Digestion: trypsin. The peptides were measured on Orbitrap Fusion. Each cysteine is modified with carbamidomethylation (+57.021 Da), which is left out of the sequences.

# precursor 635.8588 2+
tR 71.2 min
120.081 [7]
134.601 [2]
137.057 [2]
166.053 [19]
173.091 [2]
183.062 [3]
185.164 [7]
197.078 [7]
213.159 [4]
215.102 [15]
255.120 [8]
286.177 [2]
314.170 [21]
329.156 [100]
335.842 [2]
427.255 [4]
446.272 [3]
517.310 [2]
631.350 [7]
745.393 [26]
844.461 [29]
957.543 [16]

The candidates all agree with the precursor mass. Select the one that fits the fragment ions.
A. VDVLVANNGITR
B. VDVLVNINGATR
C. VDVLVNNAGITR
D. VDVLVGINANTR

C
Matching b and y ions: 7 for A, 7 for B, 9 for C and 6 for D.

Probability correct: 99%
Matched peaks: 185.164 = internal-VL-28 | 213.159 = internal-VL | 215.102 = b2 | 286.177 = a3 | 314.170 = b3 | 427.255 = b4 | 446.272 = y4 | 517.310 = y5 | 631.350 = y6 | 745.393 = y7 | 844.461 = y8 | 957.543 = y9